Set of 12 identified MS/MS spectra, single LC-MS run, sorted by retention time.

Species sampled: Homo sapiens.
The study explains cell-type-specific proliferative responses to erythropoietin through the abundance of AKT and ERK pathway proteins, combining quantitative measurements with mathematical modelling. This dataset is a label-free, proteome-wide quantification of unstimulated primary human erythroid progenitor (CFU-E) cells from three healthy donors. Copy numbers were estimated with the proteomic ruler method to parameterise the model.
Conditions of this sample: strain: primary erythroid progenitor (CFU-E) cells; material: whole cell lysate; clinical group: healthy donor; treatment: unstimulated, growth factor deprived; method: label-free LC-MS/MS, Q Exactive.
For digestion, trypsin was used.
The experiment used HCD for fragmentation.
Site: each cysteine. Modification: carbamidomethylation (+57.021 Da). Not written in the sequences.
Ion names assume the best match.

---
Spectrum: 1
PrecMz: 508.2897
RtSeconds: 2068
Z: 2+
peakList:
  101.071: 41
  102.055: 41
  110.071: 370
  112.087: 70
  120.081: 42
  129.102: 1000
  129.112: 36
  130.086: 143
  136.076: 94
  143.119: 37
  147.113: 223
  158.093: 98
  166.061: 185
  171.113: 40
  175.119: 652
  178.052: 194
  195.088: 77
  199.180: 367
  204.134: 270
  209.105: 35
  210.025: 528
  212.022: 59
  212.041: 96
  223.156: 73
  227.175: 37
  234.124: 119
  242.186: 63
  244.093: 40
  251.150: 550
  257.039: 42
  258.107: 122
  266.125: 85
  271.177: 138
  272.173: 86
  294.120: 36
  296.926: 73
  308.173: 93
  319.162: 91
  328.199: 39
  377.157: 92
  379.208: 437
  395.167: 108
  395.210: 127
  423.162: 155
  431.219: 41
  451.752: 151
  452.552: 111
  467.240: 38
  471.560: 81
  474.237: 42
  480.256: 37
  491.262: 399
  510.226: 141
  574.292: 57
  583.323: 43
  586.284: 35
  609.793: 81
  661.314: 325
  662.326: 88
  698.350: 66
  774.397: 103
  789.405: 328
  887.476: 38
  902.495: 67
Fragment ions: 147.113 -> y1 | 204.134 -> y2 | 319.162 -> y3 | 661.314 -> y6 | 789.405 -> y7 | 395.210 -> y7++ | 902.495 -> y8 | 451.752 -> y8++ | 227.175 -> b2 | 129.102 -> y1-H2O | 130.086 -> y1-NH3 | 199.180 -> a2 | 102.055 -> imm E
Sequence: ILKNEVN[Deamidated]GK [good, 85%]
PTMs: deamidation on N7 | Precursor mass error: -6.0 ppm

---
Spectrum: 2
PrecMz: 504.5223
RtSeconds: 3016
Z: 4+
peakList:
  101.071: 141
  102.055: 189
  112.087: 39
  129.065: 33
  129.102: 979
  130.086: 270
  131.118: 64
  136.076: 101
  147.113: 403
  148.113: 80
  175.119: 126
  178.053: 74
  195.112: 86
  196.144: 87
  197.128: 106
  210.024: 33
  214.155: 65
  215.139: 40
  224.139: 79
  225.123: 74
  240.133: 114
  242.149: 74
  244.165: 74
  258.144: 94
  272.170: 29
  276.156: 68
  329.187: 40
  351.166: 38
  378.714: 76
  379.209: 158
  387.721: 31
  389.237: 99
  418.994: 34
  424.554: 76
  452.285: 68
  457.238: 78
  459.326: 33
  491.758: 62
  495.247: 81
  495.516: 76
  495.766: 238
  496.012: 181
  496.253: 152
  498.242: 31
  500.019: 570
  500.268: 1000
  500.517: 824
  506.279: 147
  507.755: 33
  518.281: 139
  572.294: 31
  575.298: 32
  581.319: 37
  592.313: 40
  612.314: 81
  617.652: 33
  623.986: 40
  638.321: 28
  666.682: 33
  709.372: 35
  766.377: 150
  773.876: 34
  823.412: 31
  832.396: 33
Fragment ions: 147.113 -> y1 | 276.156 -> y2 | 389.237 -> y3 | 518.281 -> y4 | 387.721 -> y6++ | 709.372 -> y11++ | 773.876 -> y12++ | 823.412 -> y13++ | 242.149 -> b2 | 457.238 -> b11+++ | 129.102 -> y1-H2O | 130.086 -> y1-NH3 | 258.144 -> y2-H2O | 378.714 -> y6-H2O++ | 379.209 -> y6-NH3++ | 507.755 -> y8-H2O++ | 572.294 -> y9-NH3++ | 224.139 -> b2-H2O | 225.123 -> b2-NH3 | 452.285 -> b4-NH3 | 581.319 -> b5-NH3 | 612.314 -> b10-H2O++ | 101.071 -> a1 | 214.155 -> a2 | 500.019 -> parent-H2O++++ | 500.268 -> parent-NH3++++ | 102.055 -> imm E | 500.517 -> parent-NH3++++ isotope
Sequence: QLKVEEQKEEQKELEK [firm, 99%]
PTMs: none | Precursor mass error: +0.9 ppm | Protein: Cell division cycle and apoptosis regulator protein 1 (CCAR1, Q8IX12)

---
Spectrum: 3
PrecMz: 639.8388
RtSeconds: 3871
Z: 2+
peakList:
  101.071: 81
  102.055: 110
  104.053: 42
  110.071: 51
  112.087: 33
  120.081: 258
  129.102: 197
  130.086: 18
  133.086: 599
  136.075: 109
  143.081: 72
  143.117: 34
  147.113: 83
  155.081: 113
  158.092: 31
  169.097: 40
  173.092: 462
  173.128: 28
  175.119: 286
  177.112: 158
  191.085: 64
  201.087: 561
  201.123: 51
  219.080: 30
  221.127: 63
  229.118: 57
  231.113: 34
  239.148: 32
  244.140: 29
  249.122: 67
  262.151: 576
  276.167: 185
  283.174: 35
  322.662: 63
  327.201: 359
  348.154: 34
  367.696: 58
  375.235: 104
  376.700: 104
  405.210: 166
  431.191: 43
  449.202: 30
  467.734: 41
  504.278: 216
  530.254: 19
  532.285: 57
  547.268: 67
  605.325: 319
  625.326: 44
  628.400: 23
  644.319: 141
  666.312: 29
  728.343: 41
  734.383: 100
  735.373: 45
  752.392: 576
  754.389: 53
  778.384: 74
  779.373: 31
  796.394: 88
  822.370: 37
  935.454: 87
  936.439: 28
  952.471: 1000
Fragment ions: 175.119 -> y1 | 276.167 -> y2 | 405.210 -> y3 | 504.278 -> y4 | 605.325 -> y5 | 752.392 -> y6 | 376.700 -> y6++ | 952.471 -> y8 | 158.092 -> y1-NH3 | 734.383 -> y6-H2O | 735.373 -> y6-NH3 | 367.696 -> y6-H2O++ | 935.454 -> y8-NH3 | 467.734 -> y8-H2O++ | 143.117 -> a1 | 173.092 -> int AE-CO | 173.128 -> int TV-CO | 201.087 -> int AE | 201.123 -> int TV | 221.127 -> int FT-CO | 229.118 -> int VE | 231.113 -> int FT-H2O | 249.122 -> int FT | 348.154 -> int AEF | 449.202 -> int AEFT | 102.055 -> imm E | 112.087 -> imm R-NH3 | 120.081 -> imm F
Sequence: [Acetyl]-KRAEFTVETR [good, 90%]
PTMs: acetylation on the N-terminus | Precursor mass error: -7.6 ppm | Protein: Filamin-A (FLNA, P21333)

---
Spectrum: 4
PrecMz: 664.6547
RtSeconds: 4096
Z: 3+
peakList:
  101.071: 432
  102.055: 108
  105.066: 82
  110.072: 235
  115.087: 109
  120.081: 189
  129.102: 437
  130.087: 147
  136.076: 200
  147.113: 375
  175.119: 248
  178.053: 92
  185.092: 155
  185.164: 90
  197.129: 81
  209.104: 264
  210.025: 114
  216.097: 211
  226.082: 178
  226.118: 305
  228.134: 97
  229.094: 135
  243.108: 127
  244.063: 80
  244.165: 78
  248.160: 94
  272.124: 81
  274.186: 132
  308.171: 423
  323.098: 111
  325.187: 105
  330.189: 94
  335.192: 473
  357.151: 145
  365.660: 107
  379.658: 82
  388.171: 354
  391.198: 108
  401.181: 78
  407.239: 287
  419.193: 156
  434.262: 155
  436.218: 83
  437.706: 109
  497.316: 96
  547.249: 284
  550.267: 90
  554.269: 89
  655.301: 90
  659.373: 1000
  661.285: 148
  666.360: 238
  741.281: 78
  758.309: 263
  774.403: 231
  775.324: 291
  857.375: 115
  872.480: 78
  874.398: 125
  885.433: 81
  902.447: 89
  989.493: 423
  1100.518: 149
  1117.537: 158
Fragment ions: 147.113 -> y1 | 248.160 -> y2 | 335.192 -> y3 | 434.262 -> y4 | 659.373 -> y6 | 330.189 -> y6++ | 774.403 -> y7 | 902.447 -> y8 | 989.493 -> y9 | 1117.537 -> y10 | 185.092 -> b2 | 272.124 -> b3 | 419.193 -> b4 | 547.249 -> b5 | 661.285 -> b6 | 775.324 -> b7 | 874.398 -> b8 | 129.102 -> y1-H2O | 130.087 -> y1-NH3 | 885.433 -> y8-NH3 | 1100.518 -> y10-NH3 | 550.267 -> y10-H2O++ | 401.181 -> b4-H2O | 758.309 -> b7-NH3 | 857.375 -> b8-NH3 | 391.198 -> a4 | 216.097 -> int QS | 226.118 -> int PQ | 228.134 -> int VQ | 229.094 -> int NN | 243.108 -> int QN | 325.187 -> int PQV | 357.151 -> int QNN | 101.071 -> imm Q | 120.081 -> imm F
Sequence: PSSFQNNVQSQDPQVSTK isolated at M+1 [good, 90%]
PTMs: none | Protein: Bromodomain adjacent to zinc finger domain protein 1A (BAZ1A, Q9NRL2)

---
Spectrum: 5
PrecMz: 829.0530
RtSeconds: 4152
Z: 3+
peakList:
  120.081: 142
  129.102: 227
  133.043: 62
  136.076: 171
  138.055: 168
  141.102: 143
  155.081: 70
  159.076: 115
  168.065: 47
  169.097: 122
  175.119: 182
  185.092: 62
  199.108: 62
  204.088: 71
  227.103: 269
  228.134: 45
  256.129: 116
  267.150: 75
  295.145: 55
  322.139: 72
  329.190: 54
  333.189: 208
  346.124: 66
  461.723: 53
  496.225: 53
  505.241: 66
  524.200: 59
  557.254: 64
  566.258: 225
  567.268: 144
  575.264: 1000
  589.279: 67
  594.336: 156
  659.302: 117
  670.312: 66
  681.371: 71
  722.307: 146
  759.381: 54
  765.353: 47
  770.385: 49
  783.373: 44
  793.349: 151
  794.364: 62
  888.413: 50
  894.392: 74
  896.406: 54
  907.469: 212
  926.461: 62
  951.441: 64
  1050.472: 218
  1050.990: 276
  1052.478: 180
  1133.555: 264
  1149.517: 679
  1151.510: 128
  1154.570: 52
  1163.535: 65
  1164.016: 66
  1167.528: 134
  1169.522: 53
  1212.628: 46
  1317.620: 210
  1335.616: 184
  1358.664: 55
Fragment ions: 175.119 -> y1 | 722.307 -> y6 | 793.349 -> y7 | 894.392 -> y8 | 1052.478 -> y10 | 1149.517 -> y11 | 575.264 -> y11++ | 1317.620 -> y13 | 659.302 -> y13++ | 1050.472 -> y20++ | 1163.535 -> y22++ | 159.076 -> b2 | 256.129 -> b3 | 505.241 -> b9++ | 1167.528 -> b11 | 1335.616 -> b13 | 566.258 -> y11-H2O++ | 496.225 -> b9-H2O++ | 228.134 -> a3 | 141.102 -> int PA-CO | 155.081 -> int PG | 169.097 -> int PA | 185.092 -> int SP | 199.108 -> int PE-CO | 227.103 -> int PE | 557.254 -> int PGTTAE
Sequence: ASPEPQRENASPAPGTTAEEAMSR isolated at M+1 [good, 90%]
PTMs: none | Protein: Large proline-rich protein BAG6 (BAG6, P46379)

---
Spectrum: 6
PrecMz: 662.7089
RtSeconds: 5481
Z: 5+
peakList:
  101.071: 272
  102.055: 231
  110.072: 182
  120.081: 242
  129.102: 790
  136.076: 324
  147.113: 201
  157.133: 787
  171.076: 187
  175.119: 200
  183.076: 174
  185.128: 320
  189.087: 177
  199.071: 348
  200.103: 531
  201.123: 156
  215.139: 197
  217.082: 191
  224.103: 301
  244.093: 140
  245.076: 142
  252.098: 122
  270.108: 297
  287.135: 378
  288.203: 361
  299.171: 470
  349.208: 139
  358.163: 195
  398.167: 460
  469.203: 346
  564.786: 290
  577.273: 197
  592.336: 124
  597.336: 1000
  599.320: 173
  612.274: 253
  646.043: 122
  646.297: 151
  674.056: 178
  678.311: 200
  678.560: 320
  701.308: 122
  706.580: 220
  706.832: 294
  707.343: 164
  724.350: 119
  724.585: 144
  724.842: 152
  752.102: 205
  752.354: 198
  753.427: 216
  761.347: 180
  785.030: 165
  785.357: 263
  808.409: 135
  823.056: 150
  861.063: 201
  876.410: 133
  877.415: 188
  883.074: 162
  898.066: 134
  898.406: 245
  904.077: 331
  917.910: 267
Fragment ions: 147.113 -> y1 | 349.208 -> y3 | 592.336 -> y5 | 808.409 -> y7 | 701.308 -> y12++ | 917.910 -> y17++ | 612.274 -> y17+++ | 761.347 -> y21+++ | 785.030 -> y22+++ | 861.063 -> y24+++ | 904.077 -> y25+++ | 217.082 -> b2 | 129.102 -> y1-H2O | 199.071 -> b2-H2O | 270.108 -> b3-H2O | 398.167 -> b4-H2O | 469.203 -> b5-H2O | 877.415 -> b18-H2O++ | 102.055 -> a1 | 189.087 -> a2 | 200.103 -> int AAG | 287.135 -> int SAQ | 358.163 -> int IED | 101.071 -> imm Q | 110.072 -> imm H | 120.081 -> imm F | 785.357 -> y22+++ isotope
Sequence: ESAQAIEDLAGFKDPAAGHTEESM[Oxidation]TDDKTTK [good, 90%]
PTMs: oxidation on M24 | Precursor mass error: +2.7 ppm | Protein: Proliferation marker protein Ki-67 (MKI67, P46013)

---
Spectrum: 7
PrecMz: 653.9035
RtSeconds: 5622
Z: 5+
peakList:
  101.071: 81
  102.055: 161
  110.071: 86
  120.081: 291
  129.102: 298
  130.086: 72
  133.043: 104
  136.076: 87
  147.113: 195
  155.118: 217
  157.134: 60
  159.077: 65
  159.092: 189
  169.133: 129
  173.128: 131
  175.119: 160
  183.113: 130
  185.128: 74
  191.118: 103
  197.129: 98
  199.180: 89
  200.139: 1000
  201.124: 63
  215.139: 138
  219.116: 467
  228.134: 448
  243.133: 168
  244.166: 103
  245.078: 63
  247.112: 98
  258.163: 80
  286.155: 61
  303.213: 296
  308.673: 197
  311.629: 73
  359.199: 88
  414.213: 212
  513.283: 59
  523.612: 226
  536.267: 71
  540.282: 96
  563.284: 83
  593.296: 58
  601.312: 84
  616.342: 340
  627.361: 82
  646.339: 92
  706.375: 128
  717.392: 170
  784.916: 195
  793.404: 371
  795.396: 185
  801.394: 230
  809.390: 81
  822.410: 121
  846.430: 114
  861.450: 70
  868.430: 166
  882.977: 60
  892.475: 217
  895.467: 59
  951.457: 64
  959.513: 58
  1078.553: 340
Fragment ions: 175.119 -> y1 | 303.213 -> y2 | 616.342 -> y5 | 308.673 -> y5++ | 717.392 -> y6 | 359.199 -> y6++ | 846.430 -> y7 | 959.513 -> y8 | 809.390 -> y14++ | 801.394 -> y21+++ | 247.112 -> b2 | 536.267 -> y9-NH3++ | 183.113 -> b2-CH4SO | 219.116 -> a2 | 102.055 -> imm E | 110.071 -> imm H | 120.081 -> imm F | 133.043 -> imm C(cam)
Sequence: M[Oxidation]VDENCVGFDHTVKPVSDMELETPTDKR [good, 85%]
PTMs: oxidation on M1 | Precursor mass error: +2.3 ppm | Protein: Multifunctional protein CAD (CAD, P27708)

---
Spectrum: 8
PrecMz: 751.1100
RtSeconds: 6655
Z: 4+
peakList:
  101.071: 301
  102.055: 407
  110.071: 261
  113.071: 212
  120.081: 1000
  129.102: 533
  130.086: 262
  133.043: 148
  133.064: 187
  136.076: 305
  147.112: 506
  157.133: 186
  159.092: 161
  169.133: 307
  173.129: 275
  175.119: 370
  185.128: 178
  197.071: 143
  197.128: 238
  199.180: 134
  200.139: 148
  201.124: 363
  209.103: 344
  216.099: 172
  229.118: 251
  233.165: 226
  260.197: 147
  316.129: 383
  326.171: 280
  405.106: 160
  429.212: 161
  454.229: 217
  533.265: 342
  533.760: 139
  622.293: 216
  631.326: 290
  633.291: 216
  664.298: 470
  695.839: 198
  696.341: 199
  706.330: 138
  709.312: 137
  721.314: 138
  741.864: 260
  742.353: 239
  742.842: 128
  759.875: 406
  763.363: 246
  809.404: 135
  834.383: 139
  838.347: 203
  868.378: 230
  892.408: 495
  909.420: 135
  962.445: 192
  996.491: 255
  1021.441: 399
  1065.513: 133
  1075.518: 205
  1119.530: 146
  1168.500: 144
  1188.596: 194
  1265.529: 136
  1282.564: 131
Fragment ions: 147.112 -> y1 | 260.197 -> y2 | 664.298 -> y5 | 763.363 -> y6 | 892.408 -> y7 | 1021.441 -> y8 | 1168.500 -> y9 | 1282.564 -> y10 | 209.103 -> b2 | 709.312 -> b6 | 838.347 -> b7 | 1065.513 -> b9 | 533.265 -> b9++ | 631.326 -> b11++ | 695.839 -> b12++ | 759.875 -> b13++ | 809.404 -> b14++ | 1119.530 -> b19++ | 129.102 -> y1-H2O | 130.086 -> y1-NH3 | 1265.529 -> y10-NH3 | 157.133 -> int AL-CO | 169.133 -> int VP-CO | 173.129 -> int VT-CO | 185.128 -> int AL | 197.128 -> int VP | 201.124 -> int VT | 216.099 -> int TN | 229.118 -> int VE | 326.171 -> int PVE | 405.106 -> int CDE | 454.229 -> int PVEQ | 101.071 -> imm Q | 102.055 -> imm E | 110.071 -> imm H | 120.081 -> imm F | 133.043 -> imm C(cam) | 696.341 -> b12++ isotope
Sequence: HALEEEEKVPVEQVTNFEEVCDEIK isolated at M+1 [good, 90%]
PTMs: only the fixed ones | Protein: DNA polymerase epsilon catalytic subunit A (POLE, Q07864)

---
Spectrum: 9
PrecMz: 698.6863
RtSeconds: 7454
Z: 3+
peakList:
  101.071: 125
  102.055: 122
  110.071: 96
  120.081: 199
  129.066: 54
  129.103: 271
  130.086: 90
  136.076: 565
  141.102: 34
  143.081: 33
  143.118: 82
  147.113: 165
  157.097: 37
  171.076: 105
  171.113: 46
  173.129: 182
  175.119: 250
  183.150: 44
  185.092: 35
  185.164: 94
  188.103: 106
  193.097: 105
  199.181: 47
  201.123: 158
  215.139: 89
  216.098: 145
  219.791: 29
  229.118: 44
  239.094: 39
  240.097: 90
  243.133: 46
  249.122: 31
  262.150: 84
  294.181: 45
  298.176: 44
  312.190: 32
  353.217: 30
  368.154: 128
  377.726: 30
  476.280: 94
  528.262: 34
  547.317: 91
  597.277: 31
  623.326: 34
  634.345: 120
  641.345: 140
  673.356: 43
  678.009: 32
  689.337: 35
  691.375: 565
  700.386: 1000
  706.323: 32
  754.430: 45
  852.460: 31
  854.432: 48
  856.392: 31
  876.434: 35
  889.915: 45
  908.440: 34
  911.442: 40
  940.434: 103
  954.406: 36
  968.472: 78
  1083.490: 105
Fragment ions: 175.119 -> y1 | 262.150 -> y2 | 476.280 -> y4 | 547.317 -> y5 | 634.345 -> y6 | 691.375 -> y7 | 854.432 -> y8 | 911.442 -> y9 | 968.472 -> y10 | 1083.490 -> y11 | 185.092 -> b2 | 298.176 -> b3 | 528.262 -> b5 | 641.345 -> b6 | 754.430 -> b7 | 673.356 -> y7-H2O | 597.277 -> y12-H2O++ | 889.915 -> y17-H2O++ | 623.326 -> b6-H2O | 157.097 -> a2 | 216.098 -> int GSA | 294.181 -> int PIT-H2O | 312.190 -> int PIT | 101.071 -> imm Q | 102.055 -> imm E | 136.076 -> imm Y
Sequence: SPITELLEQN[Deamidated]GGYGSATLSR [good, 95%]
PTMs: deamidation on N10 | Precursor mass error: +4.5 ppm | Protein: Cyclin-G-associated kinase (GAK, O14976)

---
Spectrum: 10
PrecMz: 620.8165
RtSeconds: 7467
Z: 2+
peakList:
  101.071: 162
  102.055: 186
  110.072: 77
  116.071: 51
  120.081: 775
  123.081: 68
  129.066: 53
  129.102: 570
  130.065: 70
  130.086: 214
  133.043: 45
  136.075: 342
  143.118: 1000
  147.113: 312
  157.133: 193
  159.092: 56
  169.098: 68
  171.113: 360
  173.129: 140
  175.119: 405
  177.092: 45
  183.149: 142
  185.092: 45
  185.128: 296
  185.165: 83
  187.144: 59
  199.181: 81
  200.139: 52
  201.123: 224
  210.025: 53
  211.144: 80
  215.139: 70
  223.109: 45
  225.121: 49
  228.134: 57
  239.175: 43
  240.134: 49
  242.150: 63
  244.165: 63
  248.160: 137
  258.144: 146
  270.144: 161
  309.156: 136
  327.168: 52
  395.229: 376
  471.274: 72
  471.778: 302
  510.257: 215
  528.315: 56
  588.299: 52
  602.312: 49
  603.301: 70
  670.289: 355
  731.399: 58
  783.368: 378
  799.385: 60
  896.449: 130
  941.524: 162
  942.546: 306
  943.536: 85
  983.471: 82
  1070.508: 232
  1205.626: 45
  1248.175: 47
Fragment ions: 147.113 -> y1 | 248.160 -> y2 | 395.229 -> y3 | 510.257 -> y4 | 670.289 -> y5 | 783.368 -> y6 | 896.449 -> y7 | 983.471 -> y8 | 1070.508 -> y9 | 171.113 -> b2 | 258.144 -> b3 | 129.102 -> y1-H2O | 130.086 -> y1-NH3 | 240.134 -> b3-H2O | 327.168 -> b4-H2O | 143.118 -> a2 | 173.129 -> int LS-CO | 201.123 -> int LS | 120.081 -> imm F | 133.043 -> imm C(cam)
Sequence: GLSSLLCN[Deamidated]FTK [firm, 99%]
PTMs: deamidation on N8 | Precursor mass error: +1.2 ppm | Protein: DNA-dependent protein kinase catalytic subunit (PRKDC, P78527)

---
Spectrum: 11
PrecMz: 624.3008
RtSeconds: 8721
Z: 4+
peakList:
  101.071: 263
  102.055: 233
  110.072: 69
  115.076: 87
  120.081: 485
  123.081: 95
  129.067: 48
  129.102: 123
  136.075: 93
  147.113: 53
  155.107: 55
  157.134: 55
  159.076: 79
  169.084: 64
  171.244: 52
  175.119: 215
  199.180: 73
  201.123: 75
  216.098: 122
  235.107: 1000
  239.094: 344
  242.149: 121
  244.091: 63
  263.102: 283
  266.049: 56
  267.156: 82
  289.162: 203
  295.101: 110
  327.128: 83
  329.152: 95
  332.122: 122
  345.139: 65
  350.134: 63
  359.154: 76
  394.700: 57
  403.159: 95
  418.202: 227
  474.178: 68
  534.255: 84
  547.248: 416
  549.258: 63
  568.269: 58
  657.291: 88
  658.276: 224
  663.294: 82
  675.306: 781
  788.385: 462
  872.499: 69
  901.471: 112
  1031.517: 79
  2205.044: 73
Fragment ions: 175.119 -> y1 | 289.162 -> y2 | 418.202 -> y3 | 547.248 -> y4 | 675.306 -> y5 | 788.385 -> y6 | 394.700 -> y6++ | 901.471 -> y7 | 263.102 -> b2 | 350.134 -> b3 | 534.255 -> b5 | 663.294 -> b6 | 2205.044 -> b19 | 657.291 -> y5-H2O | 658.276 -> y5-NH3 | 329.152 -> y5-H2O++ | 332.122 -> b3-H2O | 403.159 -> b4-H2O | 235.107 -> a2 | 159.076 -> int SA | 216.098 -> int SQ | 242.149 -> int QL | 244.091 -> int QD | 327.128 -> int ESQ-H2O | 345.139 -> int ESQ | 359.154 -> int TQE | 101.071 -> imm Q | 102.055 -> imm E | 120.081 -> imm F
Sequence: DFSALESQLQDTQELLQEENR isolated at M+1 [good, 90%]
PTMs: none | Protein: Myosin-9 (MYH9, P35579)

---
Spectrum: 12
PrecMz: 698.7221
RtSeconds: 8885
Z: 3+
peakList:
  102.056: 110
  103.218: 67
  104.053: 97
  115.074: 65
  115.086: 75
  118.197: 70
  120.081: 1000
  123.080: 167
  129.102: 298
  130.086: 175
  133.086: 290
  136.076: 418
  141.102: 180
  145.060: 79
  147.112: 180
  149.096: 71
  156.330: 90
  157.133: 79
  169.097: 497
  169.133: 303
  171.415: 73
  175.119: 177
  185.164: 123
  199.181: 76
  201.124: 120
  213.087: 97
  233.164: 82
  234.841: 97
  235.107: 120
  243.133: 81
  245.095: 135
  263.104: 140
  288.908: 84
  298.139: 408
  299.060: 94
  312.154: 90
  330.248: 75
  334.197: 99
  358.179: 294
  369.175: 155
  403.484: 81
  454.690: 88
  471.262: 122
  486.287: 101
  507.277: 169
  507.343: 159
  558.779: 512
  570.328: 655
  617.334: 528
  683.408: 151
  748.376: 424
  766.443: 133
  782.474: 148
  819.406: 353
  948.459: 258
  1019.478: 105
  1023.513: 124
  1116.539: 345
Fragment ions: 175.119 -> y1 | 617.334 -> y6 | 748.376 -> y7 | 819.406 -> y8 | 948.459 -> y9 | 1019.478 -> y10 | 1116.539 -> y11 | 558.779 -> y11++ | 570.328 -> b5 | 683.408 -> b6 | 782.474 -> b7 | 185.164 -> a2 | 298.139 -> int PAE | 358.179 -> int LPM[Oxidation] | 369.175 -> int PAEA | 471.262 -> int LPM[Oxidation]L | 102.056 -> imm E | 104.053 -> imm M
Sequence: VLPM[Oxidation]LLVPVPAEAMGQLGSR [firm, 99%]
PTMs: oxidation on M4 | Precursor mass error: +3.2 ppm | Protein: Spatacsin (SPG11, Q96JI7)